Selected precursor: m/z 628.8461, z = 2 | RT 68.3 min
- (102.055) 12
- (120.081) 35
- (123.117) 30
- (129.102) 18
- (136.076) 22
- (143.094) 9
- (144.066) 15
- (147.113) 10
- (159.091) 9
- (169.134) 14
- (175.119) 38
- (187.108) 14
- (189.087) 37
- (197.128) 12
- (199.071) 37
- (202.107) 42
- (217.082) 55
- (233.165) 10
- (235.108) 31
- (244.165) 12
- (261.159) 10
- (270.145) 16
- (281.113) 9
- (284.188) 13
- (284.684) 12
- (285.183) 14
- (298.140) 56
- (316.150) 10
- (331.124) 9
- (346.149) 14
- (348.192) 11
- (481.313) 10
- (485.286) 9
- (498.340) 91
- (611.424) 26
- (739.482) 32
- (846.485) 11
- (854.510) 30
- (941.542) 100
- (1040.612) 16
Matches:
1. DTVSDQLPLIR: 0.99
Elemental formula: C54H93N15O19 | Precursor error: +0.3 ppm | Intensity explained: 59% | Bonds covered: 7 of 10 | Taxon: Ectocarpus siliculosus | Observed mass: 1255.678 Da
Peak labels:
175.119 y(1)
498.340 y(4)
611.424 y(5)
739.482 y(6)
854.510 y(7)
941.542 y(8)
1040.612 y(9)
217.082 b(2)
316.150 b(3)
481.313 y(4)-NH3
199.071 b(2)-H2O
298.140 b(3)-H2O
189.087 a(2)
187.108 internal VS
331.124 internal SDQ

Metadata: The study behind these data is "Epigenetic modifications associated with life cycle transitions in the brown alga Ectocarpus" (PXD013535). Origin (species): Ectocarpus siliculosus. Experimental condition: strain: Ec32; material: histones from isolated nuclei; extract: acid-extracted histones, SDS-PAGE gel band, protease digest. Digestion was done with trypsin. For these measurements the instrument was Q Exactive HF-X and fragmentation was done by HCD.